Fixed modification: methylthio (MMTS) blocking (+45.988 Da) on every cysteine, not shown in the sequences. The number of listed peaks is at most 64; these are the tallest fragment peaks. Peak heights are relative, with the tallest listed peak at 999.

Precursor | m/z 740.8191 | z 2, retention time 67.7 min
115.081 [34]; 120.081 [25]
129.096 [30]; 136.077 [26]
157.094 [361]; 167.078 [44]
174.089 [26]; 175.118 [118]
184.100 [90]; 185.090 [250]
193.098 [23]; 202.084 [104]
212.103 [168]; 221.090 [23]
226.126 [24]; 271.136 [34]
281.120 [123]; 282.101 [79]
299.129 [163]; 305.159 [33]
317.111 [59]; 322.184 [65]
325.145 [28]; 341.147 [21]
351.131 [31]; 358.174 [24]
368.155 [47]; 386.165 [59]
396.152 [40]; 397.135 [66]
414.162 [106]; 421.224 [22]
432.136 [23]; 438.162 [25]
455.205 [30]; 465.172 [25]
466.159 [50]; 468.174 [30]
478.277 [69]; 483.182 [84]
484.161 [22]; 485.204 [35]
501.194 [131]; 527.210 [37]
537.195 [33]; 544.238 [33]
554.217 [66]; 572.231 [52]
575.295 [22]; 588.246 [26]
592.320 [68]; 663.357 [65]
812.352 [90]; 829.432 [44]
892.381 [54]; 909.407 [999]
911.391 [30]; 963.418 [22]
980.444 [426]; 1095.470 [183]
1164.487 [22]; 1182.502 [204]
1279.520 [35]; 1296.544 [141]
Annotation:
- 175.118: y1 +R
- 322.184: y2 +F
- 478.277: y4 +GV
- 592.320: y5 +N
- 663.357: y6 +A
- 812.352: y7 +C
- 909.407: y8 +P
- 455.205: y8++
- 980.444: y9 +A
- 1095.470: y10 +D
- 1182.502: y11 +S
- 1296.544: y12 +N
- 185.090: b2 +SP
- 386.165: b4 +NS
- 501.194: b5 +D
- 572.231: b6 +A
- 305.159: y2-NH3
- 575.295: y5-NH3
- 892.381: y8-NH3
- 963.418: y9-NH3
- 1164.487: y11-H2O
- 1279.520: y12-NH3
- 368.155: b4-H2O
- 483.182: b5-H2O
- 554.217: b6-H2O
- 157.094: a2
- 271.136: a3
- 358.174: a4
- 544.238: a6
- 174.089: internal NS-CO
- 202.084: internal NS
- 212.103: internal PN
- 317.111: internal NSD
- 414.162: internal PNSD
- 432.136: internal PCAN
- 120.081: imm(F)
Candidates: {"SPNSDAPCANGVFR": 0.99}
PTMs: only the fixed ones; Elemental formula: C60H93N19O21S2; Error: +0.1 ppm; Explained intensity: 78%; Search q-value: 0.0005; Order taken from the database: S1-P2, G11-V12

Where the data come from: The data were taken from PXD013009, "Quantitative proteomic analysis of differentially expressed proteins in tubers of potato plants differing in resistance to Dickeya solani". The sample was sourced from Solanum tuberosum. The peptides result from digestion with trypsin. The spectra were recorded on Q Exactive.